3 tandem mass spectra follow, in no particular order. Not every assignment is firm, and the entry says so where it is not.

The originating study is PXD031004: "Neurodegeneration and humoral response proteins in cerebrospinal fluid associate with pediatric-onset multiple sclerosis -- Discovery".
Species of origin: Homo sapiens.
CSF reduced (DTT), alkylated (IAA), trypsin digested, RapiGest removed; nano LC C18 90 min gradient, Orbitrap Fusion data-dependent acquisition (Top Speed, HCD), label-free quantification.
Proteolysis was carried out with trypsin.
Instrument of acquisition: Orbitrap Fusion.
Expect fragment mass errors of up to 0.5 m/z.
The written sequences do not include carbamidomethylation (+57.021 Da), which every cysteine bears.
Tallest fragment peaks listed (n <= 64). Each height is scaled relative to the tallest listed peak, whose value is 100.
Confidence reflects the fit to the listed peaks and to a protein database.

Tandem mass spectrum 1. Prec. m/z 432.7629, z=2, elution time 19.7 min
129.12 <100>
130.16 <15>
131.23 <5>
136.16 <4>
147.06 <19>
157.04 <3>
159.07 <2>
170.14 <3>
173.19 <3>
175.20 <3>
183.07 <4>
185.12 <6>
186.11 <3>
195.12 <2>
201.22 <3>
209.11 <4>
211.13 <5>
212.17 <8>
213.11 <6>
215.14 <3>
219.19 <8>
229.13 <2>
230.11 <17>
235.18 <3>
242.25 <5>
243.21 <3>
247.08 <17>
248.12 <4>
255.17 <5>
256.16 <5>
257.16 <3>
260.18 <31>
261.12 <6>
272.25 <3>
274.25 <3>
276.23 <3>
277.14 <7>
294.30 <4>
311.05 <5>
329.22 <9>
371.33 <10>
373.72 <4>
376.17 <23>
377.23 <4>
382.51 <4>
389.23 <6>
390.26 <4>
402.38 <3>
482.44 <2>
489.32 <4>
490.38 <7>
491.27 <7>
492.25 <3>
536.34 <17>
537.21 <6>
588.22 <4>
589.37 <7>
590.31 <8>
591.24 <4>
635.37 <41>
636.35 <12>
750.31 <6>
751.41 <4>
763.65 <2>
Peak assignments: 147.06 [y(1)] | 260.18 [y(2)] | 389.23 [y(3)] | 536.34 [y(4)] | 635.37 [y(5)] | 230.11 [b(2)] | 329.22 [b(3)] | 129.12 [y(1)-H2O] | 212.17 [b(2)-H2O] | 537.21 [y(4) M+1] | 636.35 [y(5) M+1]
Top hit: TKVFQ(deam)LK
Confidence: high
Other contenders: none in contention
Error: -0.5 ppm | Residues whose order the peaks leave open: T1-K2

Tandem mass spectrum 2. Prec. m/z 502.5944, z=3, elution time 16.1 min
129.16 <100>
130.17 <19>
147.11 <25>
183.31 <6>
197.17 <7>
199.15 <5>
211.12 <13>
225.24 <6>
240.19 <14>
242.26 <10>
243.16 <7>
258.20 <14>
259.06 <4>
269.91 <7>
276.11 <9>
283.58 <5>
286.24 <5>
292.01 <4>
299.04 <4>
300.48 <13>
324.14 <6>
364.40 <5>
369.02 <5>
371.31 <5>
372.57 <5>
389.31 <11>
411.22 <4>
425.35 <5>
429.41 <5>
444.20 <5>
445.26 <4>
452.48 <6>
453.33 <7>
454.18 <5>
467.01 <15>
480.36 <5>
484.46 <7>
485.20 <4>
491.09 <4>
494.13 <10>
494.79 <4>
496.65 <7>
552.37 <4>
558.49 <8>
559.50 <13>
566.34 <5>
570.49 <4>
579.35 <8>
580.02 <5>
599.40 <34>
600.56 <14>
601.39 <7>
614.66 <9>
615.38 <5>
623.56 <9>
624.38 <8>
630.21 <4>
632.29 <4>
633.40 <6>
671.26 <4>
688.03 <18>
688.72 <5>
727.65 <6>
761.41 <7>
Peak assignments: 147.11 [y(1)] | 276.11 [y(2)] | 371.31 [b(3)] | 129.16 [y(1)-H2O] | 240.19 [b(2)-H2O] | 258.20 [b(2) or y(2)-H2O]
Top hit: EQLNELELLM(ox)EK as its M+1 isotope
Confidence: low
Other contenders: EINFEKMPIQEK, very low

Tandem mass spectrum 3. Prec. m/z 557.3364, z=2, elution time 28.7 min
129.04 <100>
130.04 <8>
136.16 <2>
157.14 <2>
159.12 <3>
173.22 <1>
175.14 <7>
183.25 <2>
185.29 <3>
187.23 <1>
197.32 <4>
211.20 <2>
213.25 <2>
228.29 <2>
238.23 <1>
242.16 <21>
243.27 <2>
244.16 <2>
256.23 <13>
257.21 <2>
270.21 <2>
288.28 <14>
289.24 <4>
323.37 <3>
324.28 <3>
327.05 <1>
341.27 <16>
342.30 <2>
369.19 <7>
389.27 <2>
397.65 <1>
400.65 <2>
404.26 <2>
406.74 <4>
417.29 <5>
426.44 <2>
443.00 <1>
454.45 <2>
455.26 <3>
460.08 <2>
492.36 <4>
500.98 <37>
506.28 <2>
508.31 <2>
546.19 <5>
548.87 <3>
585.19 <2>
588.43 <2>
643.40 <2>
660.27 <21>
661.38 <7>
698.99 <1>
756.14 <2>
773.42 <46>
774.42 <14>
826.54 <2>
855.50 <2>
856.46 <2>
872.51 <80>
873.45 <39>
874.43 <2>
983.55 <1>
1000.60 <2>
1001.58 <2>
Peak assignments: 175.14 [y(1)] | 288.28 [y(2)] | 417.29 [y(3)] | 546.19 [y(4)] | 660.27 [y(5)] | 773.42 [y(6)] | 872.51 [y(7)] | 1000.60 [y(8)] | 500.98 [y(8) 2+] | 242.16 [b(2)] | 341.27 [b(3)] | 454.45 [b(4)] | 855.50 [y(7)-NH3] | 323.37 [b(3)-H2O] | 324.28 [b(3)-NH3] | 661.38 [y(5) M+1] | 774.42 [y(6) M+1] | 873.45 [y(7) M+1] | 1001.58 [y(8) M+1]
Top hit: IKVLNQ(deam)ELR
Confidence: high
Other contenders: none in contention
Error: +2.6 ppm | Residues whose order the peaks leave open: none